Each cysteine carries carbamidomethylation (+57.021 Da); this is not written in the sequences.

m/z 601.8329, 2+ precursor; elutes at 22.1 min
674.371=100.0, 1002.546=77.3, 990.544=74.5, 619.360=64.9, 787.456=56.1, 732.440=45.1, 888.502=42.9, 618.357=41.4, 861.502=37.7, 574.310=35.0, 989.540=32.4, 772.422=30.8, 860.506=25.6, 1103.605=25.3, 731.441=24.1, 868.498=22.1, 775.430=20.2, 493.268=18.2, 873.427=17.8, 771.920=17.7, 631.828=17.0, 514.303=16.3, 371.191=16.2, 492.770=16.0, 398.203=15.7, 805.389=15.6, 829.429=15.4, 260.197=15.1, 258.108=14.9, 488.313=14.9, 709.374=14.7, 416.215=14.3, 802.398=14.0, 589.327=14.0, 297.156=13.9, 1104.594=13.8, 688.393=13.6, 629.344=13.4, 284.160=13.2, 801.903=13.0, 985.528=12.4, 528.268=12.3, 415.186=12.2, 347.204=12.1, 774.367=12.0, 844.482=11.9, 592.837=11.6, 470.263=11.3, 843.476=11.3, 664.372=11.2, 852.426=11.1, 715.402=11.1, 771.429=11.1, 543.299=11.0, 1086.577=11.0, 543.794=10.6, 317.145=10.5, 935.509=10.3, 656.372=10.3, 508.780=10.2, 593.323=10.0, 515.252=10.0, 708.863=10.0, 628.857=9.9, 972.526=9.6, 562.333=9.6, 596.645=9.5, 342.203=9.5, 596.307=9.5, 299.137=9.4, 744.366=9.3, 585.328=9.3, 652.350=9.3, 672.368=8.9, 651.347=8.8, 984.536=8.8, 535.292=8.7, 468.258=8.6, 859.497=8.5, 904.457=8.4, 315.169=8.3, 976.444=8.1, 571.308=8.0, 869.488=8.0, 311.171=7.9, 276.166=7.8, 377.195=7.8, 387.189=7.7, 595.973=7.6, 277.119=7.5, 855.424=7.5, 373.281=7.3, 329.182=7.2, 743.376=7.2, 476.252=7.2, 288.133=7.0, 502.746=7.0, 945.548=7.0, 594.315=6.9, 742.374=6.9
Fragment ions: y(2) at 260.197 | b(3)-H2O at 297.156 | int. TNT-H2O at 299.137 | b(3) at 315.169 | int. TNT at 317.145 | y(6)-NH3²⁺ at 329.182 | int. DII at 342.203 | y(3) at 373.281 | b(4)-H2O at 398.203 | int. IADD at 415.186 | b(4) at 416.215 | y(4) at 488.313 | y(9)-H2O²⁺ at 492.770 | y(9)-NH3²⁺ at 493.268 | y(10)-H2O²⁺ at 543.299 | y(10)-NH3²⁺ at 543.794 | y(5)-H2O at 585.328 | precursor-H2O²⁺ at 592.837 | precursor-NH3²⁺ at 593.323 | y(6)-H2O at 656.372 | y(6) at 674.371 | y(7) at 787.456 | y(8) at 888.502 | y(9)-H2O at 984.536 | y(9)-NH3 at 985.528 | y(9) at 1002.546 | y(10)-NH3 at 1086.577 | y(10) at 1103.605
Proposed peptide: VTNTIADDIIK
Confidence: very high
Elemental formula: C52H91N13O19
Calculated monoisotopic mass: 1201.6554 Da
Precursor error: -3.5 ppm
Backbone bonds with an ion: 8 of 10
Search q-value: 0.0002
Species: Myxococcus xanthus
Measured neutral mass: 1201.651 Da

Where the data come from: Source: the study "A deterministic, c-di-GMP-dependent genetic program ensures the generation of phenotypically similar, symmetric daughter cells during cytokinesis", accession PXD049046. Sample from Myxococcus xanthus. Experimental condition: material: cells; treatment: biotin 100 µM and cephalexin 35 µg/ml; time: 4 h; medium: 1% CTT liquid medium; extract: streptavidin enrichment of biotinylated proteins, on-bead tryptic digest. Proteolysis was carried out with trypsin. The instrument was Orbitrap Exploris 480, and the fragmentation method was HCD.